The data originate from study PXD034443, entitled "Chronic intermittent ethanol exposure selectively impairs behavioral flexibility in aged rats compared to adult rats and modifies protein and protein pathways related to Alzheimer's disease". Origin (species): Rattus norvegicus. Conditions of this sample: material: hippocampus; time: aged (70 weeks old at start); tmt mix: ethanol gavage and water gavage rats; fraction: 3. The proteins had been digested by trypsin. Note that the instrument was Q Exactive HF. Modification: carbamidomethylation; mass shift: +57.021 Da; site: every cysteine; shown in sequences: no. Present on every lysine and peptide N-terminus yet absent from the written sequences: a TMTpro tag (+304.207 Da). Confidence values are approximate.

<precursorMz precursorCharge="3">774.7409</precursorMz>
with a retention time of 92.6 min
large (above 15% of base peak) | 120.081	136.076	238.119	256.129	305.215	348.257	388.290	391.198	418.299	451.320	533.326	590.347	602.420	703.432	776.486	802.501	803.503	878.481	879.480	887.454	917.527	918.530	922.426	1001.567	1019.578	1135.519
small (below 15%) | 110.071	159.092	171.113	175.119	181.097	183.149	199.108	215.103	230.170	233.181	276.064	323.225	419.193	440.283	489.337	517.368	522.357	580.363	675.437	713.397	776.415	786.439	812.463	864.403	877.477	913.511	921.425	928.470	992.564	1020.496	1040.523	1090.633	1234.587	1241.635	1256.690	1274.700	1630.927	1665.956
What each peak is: 136.076 -> immonium Y | 175.119 -> y1 | 305.215 -> cleaved tag | 418.299 -> b1 | 489.337 -> b2 | 602.420 -> b3 | 877.477 -> b5
ID: LALCDIVVDVGGEYNPQR
Match probability: 0.90
Could also be: none in contention
PTMs: only the fixed ones; Calculated mass: 2321.2010 Da; Precursor mass error: -0.1 ppm; Intensity explained: 13%; Bond coverage: 5 of 17; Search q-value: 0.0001; Neutral mass: 2321.201 Da; Residues whose order the peaks leave open: C4-D5, I6-Q17